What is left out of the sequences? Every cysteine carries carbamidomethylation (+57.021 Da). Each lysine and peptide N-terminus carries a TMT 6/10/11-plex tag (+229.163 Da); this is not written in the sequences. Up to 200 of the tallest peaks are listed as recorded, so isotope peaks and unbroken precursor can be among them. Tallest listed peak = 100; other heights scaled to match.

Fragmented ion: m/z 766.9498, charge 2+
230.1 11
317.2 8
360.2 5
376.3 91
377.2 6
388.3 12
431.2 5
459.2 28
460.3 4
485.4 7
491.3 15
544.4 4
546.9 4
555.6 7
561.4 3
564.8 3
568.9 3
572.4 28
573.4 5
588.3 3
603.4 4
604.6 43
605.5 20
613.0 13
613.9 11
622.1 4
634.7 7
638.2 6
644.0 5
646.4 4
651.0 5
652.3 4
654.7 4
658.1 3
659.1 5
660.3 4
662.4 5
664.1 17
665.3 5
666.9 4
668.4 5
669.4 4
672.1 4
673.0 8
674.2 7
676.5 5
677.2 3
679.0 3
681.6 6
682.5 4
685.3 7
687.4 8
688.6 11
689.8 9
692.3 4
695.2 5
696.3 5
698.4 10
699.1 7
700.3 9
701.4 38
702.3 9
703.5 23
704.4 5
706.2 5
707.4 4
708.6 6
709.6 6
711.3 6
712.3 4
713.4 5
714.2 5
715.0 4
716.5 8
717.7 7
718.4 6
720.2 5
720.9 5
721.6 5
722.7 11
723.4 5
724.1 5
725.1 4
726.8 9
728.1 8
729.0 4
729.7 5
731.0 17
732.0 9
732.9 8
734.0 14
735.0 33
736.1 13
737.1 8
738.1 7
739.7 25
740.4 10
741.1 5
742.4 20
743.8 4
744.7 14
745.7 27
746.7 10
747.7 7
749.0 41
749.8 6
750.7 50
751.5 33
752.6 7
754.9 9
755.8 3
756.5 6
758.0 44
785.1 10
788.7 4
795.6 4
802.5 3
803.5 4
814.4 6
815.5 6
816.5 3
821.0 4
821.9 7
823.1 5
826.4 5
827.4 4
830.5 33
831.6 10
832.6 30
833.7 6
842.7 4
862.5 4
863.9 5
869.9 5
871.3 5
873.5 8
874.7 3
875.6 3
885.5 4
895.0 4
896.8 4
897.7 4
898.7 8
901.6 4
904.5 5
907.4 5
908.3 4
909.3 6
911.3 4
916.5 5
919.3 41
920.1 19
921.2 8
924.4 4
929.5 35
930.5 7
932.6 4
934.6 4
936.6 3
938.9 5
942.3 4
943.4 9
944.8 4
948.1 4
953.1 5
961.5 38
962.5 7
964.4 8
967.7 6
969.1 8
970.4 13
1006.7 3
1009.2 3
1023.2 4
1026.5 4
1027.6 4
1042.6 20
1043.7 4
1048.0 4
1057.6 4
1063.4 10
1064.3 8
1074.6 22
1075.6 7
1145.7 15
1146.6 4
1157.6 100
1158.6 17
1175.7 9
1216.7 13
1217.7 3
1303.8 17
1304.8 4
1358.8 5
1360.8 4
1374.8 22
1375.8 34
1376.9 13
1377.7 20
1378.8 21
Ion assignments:
mz,ion
317.2,b1
360.2,a2
376.3,y1
377.2,y1 13C
388.3,b2
431.2,a3
459.2,b3
460.3,b3 13C
491.3,y2
544.4,a4
572.4,b4
701.4,b5
702.3,b5 13C
703.5,y4
704.4,y4 13C
758.0,precursor-H2O++
830.5,b6
831.6,b6 13C
832.6,y5
833.7,y5 13C
929.5,b7
930.5,b7 13C
961.5,y6
962.5,y6 13C
1042.6,b8
1043.7,b8 13C
1057.6,y7-NH3
1074.6,y7
1075.6,y7 13C
1145.7,y8
1146.6,y8 13C
1157.6,b9
1158.6,b9 13C
1216.7,y9
1217.7,y9 13C
Hits:
  SAALEEVLDK 99%
Chemical formula: C62[13C]8H119N13[15N]2O22; Error: -0.8 ppm; Matched intensity: 34%; Bonds covered: 9 of 9; From protein: Exportin-4 (Xpo4, Q9ESJ0); Protein positions: 385-394; Protein's organism: Mus musculus

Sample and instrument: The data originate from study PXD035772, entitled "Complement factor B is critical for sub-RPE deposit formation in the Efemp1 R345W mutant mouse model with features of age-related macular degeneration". The sample was prepared from Mus musculus. Cleavage enzyme: trypsin. These are CID spectra acquired on Orbitrap Fusion Lumos. MS2 resolution: low (0.5 m/z tolerance).